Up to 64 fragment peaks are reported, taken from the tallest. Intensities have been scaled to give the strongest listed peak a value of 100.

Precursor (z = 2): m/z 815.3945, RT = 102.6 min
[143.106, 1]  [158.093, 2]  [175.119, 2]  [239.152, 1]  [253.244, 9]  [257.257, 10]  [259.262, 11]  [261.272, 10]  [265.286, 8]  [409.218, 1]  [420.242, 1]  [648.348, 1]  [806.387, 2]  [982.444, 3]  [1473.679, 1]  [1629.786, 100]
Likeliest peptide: (tmtpro)-DIDGLC(cam)QDFSR
Chance of being right: 90%
PTMs: a TMTpro tag on the N-terminus and carbamidomethylation on C6; Molecular formula: C62[13C]7H109N17[15N]2O24S; Calculated mass: 1628.7789 Da; Share of listed intensity explained: 69%; Bond coverage: 4 of 10; Measured neutral mass: 1628.774 Da
Fragment matches:
  1629.786 parent
  982.444 y8
  175.119 y1
  158.093 y1-NH3
  806.387 parent-H2O 2+
  409.218 y3
  648.348 b3
  420.242 b1

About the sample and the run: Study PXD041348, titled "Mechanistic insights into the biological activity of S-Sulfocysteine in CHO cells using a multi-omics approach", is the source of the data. Organism: Cricetulus griseus. Cleavage enzyme: trypsin. Instrument for these spectra: timsTOF Pro.